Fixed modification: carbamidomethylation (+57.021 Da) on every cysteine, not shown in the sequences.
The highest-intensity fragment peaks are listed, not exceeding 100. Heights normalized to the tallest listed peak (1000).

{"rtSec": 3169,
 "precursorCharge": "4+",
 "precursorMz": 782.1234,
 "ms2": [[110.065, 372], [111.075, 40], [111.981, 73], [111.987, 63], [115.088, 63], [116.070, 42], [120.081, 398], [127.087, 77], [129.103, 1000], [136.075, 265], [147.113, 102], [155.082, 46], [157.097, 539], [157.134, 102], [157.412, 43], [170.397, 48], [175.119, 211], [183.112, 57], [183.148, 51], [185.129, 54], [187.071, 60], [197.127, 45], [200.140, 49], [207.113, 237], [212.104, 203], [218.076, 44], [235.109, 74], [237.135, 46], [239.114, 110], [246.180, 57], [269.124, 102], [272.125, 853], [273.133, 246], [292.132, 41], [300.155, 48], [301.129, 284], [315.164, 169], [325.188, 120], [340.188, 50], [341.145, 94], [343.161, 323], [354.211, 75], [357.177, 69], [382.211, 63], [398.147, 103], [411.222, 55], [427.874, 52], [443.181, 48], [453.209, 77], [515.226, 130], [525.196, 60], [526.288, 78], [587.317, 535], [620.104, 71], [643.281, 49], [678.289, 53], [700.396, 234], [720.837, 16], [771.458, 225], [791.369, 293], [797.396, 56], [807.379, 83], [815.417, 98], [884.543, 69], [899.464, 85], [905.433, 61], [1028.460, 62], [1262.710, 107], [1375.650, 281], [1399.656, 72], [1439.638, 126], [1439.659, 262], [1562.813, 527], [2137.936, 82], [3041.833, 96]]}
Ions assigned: 120.081 -> Imm-F, 127.087 -> internal GP-CO, 129.103 -> a2, 136.075 -> Imm-Y, 155.082 -> internal GP, 157.097 -> b2, 157.134 -> internal AI-CO, 175.119 -> y1, 185.129 -> internal AI, 187.071 -> internal DA, 207.113 -> internal SF-CO, 212.104 -> internal PN, 235.109 -> internal SF, 237.135 -> internal VH, 239.114 -> internal HT, 269.124 -> internal GPN, 272.125 -> b3, 292.132 -> internal SFG, 300.155 -> internal DAI, 325.188 -> internal PNL, 341.145 -> internal PNE, 343.161 -> b4, 382.211 -> internal GPNL, 453.209 -> internal DVHT, 515.226 -> internal YDVH, 587.317 -> y5, 700.396 -> y6, 815.417 -> y7, 1439.659 -> y12
What it could be:
1. GVDAISFGPNLYDVHTPNEHM[+15.9949]DIPSVER (probable, 90%)
Monoisotopic mass: 3124.4560 Da
Precursor mass error: +2.7 ppm
Bonds covered: 8 of 27

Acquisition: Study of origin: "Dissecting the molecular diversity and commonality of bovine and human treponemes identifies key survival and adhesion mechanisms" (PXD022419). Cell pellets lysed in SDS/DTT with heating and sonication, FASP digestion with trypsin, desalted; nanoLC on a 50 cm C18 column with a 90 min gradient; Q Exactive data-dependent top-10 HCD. Peptides were generated by digestion with trypsin. Spectra from Q Exactive.